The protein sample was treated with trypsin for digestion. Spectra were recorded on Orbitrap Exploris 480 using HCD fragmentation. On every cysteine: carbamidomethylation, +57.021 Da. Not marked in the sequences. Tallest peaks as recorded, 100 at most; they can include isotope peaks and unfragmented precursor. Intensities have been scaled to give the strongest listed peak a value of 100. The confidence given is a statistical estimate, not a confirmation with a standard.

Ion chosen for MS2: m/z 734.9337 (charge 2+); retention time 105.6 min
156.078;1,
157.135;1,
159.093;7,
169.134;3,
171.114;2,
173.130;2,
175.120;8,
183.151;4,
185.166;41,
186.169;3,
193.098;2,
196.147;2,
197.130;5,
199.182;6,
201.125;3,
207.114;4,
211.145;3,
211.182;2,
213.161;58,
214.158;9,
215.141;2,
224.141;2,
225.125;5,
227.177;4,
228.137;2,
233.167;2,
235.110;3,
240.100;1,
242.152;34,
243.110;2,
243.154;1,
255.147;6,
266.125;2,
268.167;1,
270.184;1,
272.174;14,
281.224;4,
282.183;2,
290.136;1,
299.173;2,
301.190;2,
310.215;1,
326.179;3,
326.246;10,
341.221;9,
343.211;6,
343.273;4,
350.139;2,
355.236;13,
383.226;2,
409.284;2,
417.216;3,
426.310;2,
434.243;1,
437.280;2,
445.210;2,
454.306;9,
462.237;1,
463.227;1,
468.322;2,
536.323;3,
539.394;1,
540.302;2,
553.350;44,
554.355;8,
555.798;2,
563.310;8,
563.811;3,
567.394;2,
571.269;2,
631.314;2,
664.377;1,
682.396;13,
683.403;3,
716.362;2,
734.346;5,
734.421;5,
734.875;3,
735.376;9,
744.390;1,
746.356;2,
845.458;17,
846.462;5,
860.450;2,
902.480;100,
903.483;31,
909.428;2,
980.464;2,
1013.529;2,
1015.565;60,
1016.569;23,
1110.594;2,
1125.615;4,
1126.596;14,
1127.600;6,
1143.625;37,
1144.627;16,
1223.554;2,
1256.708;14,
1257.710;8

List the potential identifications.
VLIQLGYEPLAPR 99%

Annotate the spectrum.
171.114: internal-LG | 175.120: y1 | 183.151: internal-PL-CO | 185.166: a2 | 186.169: a2 13C | 199.182: internal-LI-CO | 211.145: internal-PL | 213.161: b2 | 214.158: internal-IQ-CO | 227.177: internal-LI | 242.152: internal-IQ | 243.154: internal-IQ 13C | 255.147: y2-NH3 | 272.174: y2 | 282.183: internal-PLA | 299.173: internal-QLG | 326.246: b3 | 343.211: y3 | 350.139: internal-GYE | 355.236: internal-LIQ | 426.310: a4 | 437.280: b4-NH3 | 454.306: b4 | 462.237: internal-QLGY | 468.322: internal-LIQL | 536.323: y5-NH3 | 539.394: a5 | 553.350: y5 | 554.355: y5 13C | 563.310: y10-H2O^2+ | 563.811: y10-H2O^2+ 13C | 567.394: b5 | 664.377: y6-H2O | 682.396: y6 | 683.403: y6 13C | 845.458: y7 | 846.462: y7 13C | 902.480: y8 | 903.483: y8 13C | 1015.565: y9 | 1016.569: y9 13C | 1125.615: y10-H2O | 1126.596: y10-NH3 | 1127.600: y10-NH3 13C | 1143.625: y10 | 1144.627: y10 13C | 1256.708: y11 | 1257.710: y11 13C

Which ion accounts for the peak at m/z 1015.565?
m/z 1015.565: y9, the last 9 residues (LGYEPLAPR), charge 1+.

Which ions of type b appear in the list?
b2, b3, b4 and b5.

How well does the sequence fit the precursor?
Against the calculated m/z of 734.9298, the error is +5.4 ppm.